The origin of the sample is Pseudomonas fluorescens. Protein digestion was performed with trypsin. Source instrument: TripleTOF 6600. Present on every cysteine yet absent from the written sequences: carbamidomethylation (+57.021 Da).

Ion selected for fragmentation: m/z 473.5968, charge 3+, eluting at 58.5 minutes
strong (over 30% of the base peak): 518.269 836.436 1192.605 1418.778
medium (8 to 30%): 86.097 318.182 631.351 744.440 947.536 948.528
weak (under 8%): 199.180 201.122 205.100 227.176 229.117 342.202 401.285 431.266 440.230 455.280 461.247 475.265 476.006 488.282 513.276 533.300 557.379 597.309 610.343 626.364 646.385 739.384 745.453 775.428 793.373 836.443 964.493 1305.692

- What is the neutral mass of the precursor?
  1417.769 Da, found by subtracting 1.00728 from the m/z and multiplying the difference by 3.

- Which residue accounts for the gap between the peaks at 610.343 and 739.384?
  gap=129.041; residue=glutamate (E); residue mass=129.043

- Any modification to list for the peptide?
  No modifications to list.

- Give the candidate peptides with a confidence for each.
  ILDIQPEGLHQR
Certainty: 99%

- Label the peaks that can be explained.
  440.230 y3
610.343 y5
739.384 y6
836.436 y7
964.493 y8
1192.605 y10
1305.692 y11
227.176 b2
342.202 b3
455.280 b4
199.180 a2
1418.778 prec
86.097 Imm-L/I

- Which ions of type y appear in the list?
  y3, y5, y6, y7, y8, y10 and y11.

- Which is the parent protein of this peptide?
  Fructose-1,6-bisphosphatase class 1 (fbp, C3K7D6), residues 305 to 316.

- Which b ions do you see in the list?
  b2, b3 and b4.